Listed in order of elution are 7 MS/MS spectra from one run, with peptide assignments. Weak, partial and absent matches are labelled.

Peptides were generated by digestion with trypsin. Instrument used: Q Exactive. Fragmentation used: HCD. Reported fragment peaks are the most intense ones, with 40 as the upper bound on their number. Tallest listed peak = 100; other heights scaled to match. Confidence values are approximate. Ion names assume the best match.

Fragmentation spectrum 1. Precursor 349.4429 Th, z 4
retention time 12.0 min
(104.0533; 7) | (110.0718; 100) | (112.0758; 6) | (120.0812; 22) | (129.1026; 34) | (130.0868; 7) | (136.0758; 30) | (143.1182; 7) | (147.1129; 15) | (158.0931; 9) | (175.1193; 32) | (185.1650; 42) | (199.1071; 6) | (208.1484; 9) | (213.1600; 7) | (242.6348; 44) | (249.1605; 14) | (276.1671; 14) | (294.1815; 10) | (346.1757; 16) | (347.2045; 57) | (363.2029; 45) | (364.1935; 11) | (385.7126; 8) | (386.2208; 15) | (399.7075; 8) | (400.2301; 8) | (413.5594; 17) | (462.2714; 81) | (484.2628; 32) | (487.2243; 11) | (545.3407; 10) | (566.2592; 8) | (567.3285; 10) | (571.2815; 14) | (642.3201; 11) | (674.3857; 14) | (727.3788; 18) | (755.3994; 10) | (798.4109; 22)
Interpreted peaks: -
Leading candidate: unknown

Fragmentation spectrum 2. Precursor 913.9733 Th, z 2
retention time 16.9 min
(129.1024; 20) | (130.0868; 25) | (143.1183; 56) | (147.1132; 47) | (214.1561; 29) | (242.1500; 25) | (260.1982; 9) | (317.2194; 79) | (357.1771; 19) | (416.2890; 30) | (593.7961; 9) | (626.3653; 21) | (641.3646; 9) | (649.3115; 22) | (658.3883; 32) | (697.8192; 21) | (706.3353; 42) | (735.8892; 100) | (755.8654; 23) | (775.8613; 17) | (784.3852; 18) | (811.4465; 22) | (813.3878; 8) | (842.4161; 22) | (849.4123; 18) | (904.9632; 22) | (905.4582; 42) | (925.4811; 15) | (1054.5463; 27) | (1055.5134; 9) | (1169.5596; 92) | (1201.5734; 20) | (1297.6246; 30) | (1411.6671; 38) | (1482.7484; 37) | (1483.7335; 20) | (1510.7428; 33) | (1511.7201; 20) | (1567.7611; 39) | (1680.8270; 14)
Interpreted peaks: 129.1024 y(1)-H2O; 130.0868 y(1)-NH3; 143.1183 a(1); 147.1132 y(1); 214.1561 a(2); 242.1500 b(2); 260.1982 y(2); 317.2194 y(3); 357.1771 b(3); 416.2890 y(4); 626.3653 b(5); 641.3646 y(6)-NH3; 649.3115 b(11)²⁺; 658.3883 y(6); 697.8192 b(12)-NH3²⁺; 706.3353 b(12)²⁺; 735.8892 y(13)²⁺; 755.8654 b(13)²⁺; 775.8613 b(14)-NH3²⁺; 784.3852 b(14)²⁺; 811.4465 b(7); 904.9632 p-H2O²⁺; 905.4582 p-NH3²⁺; 925.4811 b(8); 1054.5463 b(9); 1169.5596 b(10); 1201.5734 y(11); 1297.6246 b(11); 1411.6671 b(12); 1510.7428 b(13); 1567.7611 b(14); 1680.8270 b(15)
Leading candidate: (+57.02)-LADLRGQNEDQNVGIK
How sure: possible
Close rivals: LAD(+57.02)LRGQNEDQNVGIK (unlikely)
The doubt is over which residue is modified.

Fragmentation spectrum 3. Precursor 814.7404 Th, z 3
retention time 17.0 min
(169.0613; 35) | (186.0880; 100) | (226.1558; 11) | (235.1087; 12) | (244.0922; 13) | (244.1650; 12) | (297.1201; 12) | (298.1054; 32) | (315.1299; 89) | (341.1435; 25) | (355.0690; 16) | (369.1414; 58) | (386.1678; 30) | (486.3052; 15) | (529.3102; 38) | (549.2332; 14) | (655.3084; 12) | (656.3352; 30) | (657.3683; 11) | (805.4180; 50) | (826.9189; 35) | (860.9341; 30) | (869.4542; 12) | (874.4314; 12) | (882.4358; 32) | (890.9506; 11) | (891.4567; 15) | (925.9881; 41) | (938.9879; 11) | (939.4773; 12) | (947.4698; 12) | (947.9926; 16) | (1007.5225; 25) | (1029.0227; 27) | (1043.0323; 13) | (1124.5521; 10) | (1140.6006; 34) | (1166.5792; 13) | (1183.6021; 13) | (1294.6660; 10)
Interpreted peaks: 169.0613 b(2)-NH3; 186.0880 b(2); 226.1558 internal PK; 235.1087 internal AY; 244.0922 internal NE; 297.1201 b(3)-H2O; 298.1054 b(3)-NH3; 315.1299 b(3); 341.1435 internal DQP; 369.1414 b(4)-NH3; 386.1678 b(4); 529.3102 y(4); 549.2332 b(5); 655.3084 internal PKGEDQ; 657.3683 y(5); 826.9189 y(15)²⁺; 882.4358 y(16)-NH3²⁺; 890.9506 y(16)²⁺; 891.4567 y(16)²⁺ M+1; 938.9879 y(17)-NH3²⁺; 1029.0227 y(18)²⁺; 1166.5792 y(10)-NH3; 1183.6021 y(10)
Leading candidate: ANEAYLQGQLGNPKGEDQPNK(+43.01)K
How sure: unlikely
Close rivals: ANEAYLQGQLGNPKGEDQPNKK(+43.01) (unlikely)
The doubt is over which residue is modified.

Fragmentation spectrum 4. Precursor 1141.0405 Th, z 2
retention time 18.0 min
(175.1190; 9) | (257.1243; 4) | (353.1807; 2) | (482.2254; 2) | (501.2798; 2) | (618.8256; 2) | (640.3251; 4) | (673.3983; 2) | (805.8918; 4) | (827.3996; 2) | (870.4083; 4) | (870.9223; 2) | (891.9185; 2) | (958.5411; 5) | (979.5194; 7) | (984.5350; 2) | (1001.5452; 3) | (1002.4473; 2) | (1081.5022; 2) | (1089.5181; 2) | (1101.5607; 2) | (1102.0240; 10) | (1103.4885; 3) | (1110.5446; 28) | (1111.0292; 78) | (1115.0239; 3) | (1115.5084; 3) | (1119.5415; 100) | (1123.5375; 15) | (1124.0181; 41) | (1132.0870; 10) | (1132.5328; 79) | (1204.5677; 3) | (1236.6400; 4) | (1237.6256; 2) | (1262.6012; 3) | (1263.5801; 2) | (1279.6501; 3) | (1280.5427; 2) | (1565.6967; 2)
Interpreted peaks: 175.1190 y(1); 257.1243 b(2); 353.1807 b(3)-NH3; 482.2254 b(4)-NH3; 640.3251 y(9)²⁺; 827.3996 y(13)²⁺; 891.9185 y(14)²⁺; 984.5350 y(7)-NH3; 1001.5452 y(7); 1002.4473 b(9); 1132.5328 p-NH3²⁺; 1262.6012 y(9)-NH3; 1279.6501 y(9); 1280.5427 b(11); 1565.6967 b(13)
Leading candidate: QQIEEATSDYDREK(+43.01)LQER
How sure: unlikely

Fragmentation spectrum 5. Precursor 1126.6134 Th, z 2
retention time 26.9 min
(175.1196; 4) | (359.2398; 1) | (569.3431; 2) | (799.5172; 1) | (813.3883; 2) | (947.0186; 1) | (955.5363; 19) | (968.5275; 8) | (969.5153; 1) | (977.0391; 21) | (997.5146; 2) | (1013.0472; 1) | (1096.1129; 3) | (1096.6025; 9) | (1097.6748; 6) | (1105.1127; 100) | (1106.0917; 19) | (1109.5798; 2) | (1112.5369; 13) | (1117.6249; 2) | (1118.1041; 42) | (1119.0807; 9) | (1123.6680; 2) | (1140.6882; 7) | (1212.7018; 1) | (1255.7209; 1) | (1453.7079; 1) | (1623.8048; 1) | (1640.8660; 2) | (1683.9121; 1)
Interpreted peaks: 175.1196 y(1); 359.2398 y(3); 569.3431 b(5); 799.5172 y(7); 968.5275 y(17)-NH3²⁺; 969.5153 a(9); 977.0391 y(17)²⁺; 997.5146 b(9); 1112.5369 b(10); 1118.1041 p-NH3²⁺; 1123.6680 y(10)-NH3; 1140.6882 y(10); 1255.7209 y(11); 1453.7079 b(13); 1623.8048 b(15)
Leading candidate: LADLRGQNEDQNVGIK(+43.01)VALR
How sure: unlikely

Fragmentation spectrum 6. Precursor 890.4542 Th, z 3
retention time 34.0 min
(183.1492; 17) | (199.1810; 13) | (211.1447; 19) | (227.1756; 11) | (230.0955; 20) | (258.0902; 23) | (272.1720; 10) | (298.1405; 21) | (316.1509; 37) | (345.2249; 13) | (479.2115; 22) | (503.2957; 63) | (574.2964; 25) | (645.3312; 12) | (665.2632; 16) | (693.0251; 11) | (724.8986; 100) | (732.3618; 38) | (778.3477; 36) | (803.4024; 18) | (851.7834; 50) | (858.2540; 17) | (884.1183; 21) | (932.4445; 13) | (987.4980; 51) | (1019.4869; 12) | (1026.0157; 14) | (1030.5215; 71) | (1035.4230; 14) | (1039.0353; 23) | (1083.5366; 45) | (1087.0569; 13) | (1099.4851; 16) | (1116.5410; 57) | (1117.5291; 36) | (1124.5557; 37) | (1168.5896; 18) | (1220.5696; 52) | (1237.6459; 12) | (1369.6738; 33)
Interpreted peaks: 183.1492 internal IP-CO; 199.1810 internal LI-CO; 211.1447 internal IP; 227.1756 internal LI; 298.1405 b(3)-H2O; 316.1509 b(3); 479.2115 b(4); 503.2957 y(5); 574.2964 b(5)-H2O; 724.8986 y(13)²⁺; 851.7834 y(22)³⁺; 884.1183 p-H2O³⁺; 1026.0157 b(17)²⁺; 1030.5215 y(18)-NH3²⁺; 1039.0353 y(18)²⁺; 1083.5366 b(18)²⁺; 1087.0569 y(19)-NH3²⁺; 1168.5896 y(20)-NH3²⁺; 1220.5696 b(10)
Leading candidate: DSIYIPMERDGREYVLIDTAGVR as its M+1 isotope
How sure: probable
Monoisotopic mass: 2667.3327 Da | Explained intensity: 56%

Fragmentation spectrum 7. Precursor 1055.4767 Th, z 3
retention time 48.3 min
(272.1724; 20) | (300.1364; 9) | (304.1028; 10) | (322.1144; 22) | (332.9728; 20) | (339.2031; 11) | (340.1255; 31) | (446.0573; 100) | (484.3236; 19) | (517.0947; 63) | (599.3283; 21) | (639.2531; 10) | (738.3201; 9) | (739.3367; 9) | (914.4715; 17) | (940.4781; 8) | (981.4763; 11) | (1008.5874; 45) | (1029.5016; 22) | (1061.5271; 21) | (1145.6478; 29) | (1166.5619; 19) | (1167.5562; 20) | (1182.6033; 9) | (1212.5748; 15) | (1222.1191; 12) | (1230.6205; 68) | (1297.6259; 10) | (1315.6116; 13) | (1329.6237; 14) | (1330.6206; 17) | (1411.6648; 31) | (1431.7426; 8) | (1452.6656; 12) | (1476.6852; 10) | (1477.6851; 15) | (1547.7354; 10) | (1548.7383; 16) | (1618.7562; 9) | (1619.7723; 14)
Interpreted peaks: 272.1724 y(2); 322.1144 b(3)-H2O; 340.1255 b(3); 599.3283 y(5); 639.2531 b(6); 738.3201 b(7)
Leading candidate: DSHPMAVMC(+57.02)GVTGALAAFYHDSMDVNNPR as its M+1 isotope
How sure: possible